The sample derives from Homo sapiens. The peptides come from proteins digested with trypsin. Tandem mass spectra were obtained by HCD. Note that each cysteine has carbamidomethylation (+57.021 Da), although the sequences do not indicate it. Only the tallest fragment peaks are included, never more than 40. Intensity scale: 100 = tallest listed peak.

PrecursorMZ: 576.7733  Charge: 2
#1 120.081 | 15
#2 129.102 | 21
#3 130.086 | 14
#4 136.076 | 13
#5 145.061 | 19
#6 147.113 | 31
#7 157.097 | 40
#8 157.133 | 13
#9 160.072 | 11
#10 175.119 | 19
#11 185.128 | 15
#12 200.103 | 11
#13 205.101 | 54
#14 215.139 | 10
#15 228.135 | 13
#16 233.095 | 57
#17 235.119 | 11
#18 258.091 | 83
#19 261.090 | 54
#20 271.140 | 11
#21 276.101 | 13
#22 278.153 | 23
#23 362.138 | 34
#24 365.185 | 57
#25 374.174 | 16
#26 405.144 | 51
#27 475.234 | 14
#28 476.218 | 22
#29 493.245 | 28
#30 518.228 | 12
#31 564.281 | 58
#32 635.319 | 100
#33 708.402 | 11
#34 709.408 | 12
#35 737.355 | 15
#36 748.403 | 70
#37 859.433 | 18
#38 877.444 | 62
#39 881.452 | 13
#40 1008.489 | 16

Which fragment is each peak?
635.319 → y6
258.091 → b2-H2O
748.403 → y7
877.444 → y8
564.281 → y5
365.185 → y3
233.095 → int ME-CO
261.090 → int ME
405.144 → b3
147.113 → y1
493.245 → y4
278.153 → y2
476.218 → y4-NH3
129.102 → y1-H2O
145.061 → b1
859.433 → y8-H2O
1008.489 → y9
374.174 → int MEL
185.128 → int LA
130.086 → y1-NH3
475.234 → y4-H2O
276.101 → b2
157.133 → int LA-CO
518.228 → b4
271.140 → int AAQ
200.103 → int AQ

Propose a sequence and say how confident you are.
(+43.01)-TMELAAQSMK [very high]

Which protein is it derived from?
Charged multivesicular body protein 4a (CHMP4A, Q9BY43), residues 105 to 114.